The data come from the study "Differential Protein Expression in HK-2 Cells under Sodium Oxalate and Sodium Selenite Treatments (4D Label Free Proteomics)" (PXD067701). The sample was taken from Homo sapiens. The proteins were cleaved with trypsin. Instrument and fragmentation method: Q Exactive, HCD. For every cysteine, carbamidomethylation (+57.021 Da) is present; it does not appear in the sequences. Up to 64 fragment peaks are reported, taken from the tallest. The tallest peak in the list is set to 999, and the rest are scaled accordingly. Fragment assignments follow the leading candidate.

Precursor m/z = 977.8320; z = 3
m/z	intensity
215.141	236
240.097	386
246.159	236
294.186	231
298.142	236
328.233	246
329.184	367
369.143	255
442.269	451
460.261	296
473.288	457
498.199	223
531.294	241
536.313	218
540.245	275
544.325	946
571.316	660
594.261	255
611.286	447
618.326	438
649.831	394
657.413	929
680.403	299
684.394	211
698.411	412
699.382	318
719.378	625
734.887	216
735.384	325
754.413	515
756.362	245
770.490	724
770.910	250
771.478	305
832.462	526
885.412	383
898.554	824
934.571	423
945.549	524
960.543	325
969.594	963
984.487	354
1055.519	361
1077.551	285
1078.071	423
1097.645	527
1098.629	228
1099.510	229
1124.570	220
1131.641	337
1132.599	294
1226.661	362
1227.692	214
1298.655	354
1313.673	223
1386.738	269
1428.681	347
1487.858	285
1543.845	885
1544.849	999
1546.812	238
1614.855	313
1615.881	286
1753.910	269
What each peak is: 246.16 is y2 +AR; 473.29 is y4 +NL; 544.33 is y5 +A; 657.41 is y6 +L; 770.49 is y7 +L; 898.55 is y8 +Q; 969.59 is y9 +A; 1097.65 is y10 +Q; 1386.74 is y12 +CE; 698.41 is b6; 1313.67 is b12; 735.38 is y13-H2O(2+); 680.40 is b6-H2O; 1077.55 is b10-H2O
Leading candidate: LLTLEQPQGDSMMTCEQAQLLANLAR (good)
PTMs: only the fixed ones; Precursor error: +15.1 ppm; Explained intensity: 30%; Protein match: Catechol O-methyltransferase domain-containing protein 1 (COMTD1, Q86VU5); Protein's organism: Homo sapiens